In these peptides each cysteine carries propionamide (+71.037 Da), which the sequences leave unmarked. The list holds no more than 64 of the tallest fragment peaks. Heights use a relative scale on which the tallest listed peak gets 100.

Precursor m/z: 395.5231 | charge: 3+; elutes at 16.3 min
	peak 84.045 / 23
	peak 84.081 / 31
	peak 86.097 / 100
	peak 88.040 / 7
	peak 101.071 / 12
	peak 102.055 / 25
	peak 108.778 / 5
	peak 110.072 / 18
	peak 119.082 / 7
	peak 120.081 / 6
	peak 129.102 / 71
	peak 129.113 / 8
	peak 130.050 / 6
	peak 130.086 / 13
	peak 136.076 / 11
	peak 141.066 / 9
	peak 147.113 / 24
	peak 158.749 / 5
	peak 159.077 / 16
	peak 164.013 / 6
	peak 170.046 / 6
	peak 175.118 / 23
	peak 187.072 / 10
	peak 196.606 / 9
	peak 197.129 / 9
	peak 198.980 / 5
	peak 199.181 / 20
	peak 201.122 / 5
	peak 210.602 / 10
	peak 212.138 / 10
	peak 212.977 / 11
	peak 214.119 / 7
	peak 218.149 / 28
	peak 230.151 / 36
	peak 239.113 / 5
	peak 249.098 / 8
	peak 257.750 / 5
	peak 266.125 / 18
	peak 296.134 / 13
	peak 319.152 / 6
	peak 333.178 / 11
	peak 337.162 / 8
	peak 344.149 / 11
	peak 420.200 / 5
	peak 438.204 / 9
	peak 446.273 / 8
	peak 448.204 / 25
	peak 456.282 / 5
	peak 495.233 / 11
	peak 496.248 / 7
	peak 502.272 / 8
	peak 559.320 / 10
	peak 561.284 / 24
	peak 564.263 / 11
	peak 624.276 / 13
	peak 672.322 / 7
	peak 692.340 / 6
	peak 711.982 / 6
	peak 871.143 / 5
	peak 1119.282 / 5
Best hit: HQATGELDDAK
Estimated probability: 99%
Mass error: +0.5 ppm
Share of listed intensity explained: 65%
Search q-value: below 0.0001
Fragment annotation: y(1) (147.113) | y(2) (218.149) | y(3) (333.178) | y(4) (448.204) | y(5) (561.284) | b(2) (266.125) | b(3) (337.162) | b(4) (438.204) | b(5) (495.233) | b(6) (624.276) | y(1)-H2O (129.102) | y(1)-NH3 (130.086) | y(2)-NH3 (201.122) | y(6)-H2O (672.322) | b(2)-NH3 (249.098) | b(3)-H2O (319.152) | b(4)-H2O (420.200) | b(4)-H2O++ (210.602) | b(5)-H2O++ (239.113) | internal-TG-H2O (141.066) | internal-TG (159.077) | internal-GE (187.072) | immonium E-H2O (84.045) | immonium K-NH3 (84.081) | immonium L/I (86.097) | immonium D (88.040) | immonium Q (101.071) | immonium E (102.055) | immonium H (110.072)

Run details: The analysed material came from Bos taurus. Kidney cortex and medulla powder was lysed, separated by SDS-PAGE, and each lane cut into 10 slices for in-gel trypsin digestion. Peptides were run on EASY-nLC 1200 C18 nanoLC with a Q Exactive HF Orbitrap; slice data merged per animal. Recorded for this sample: strain: German Holstein; material: kidney cortex and medulla; medium: total mixed ration, 15% crude protein. Proteins were cut into peptides with trypsin. Spectrometer: Q Exactive HF.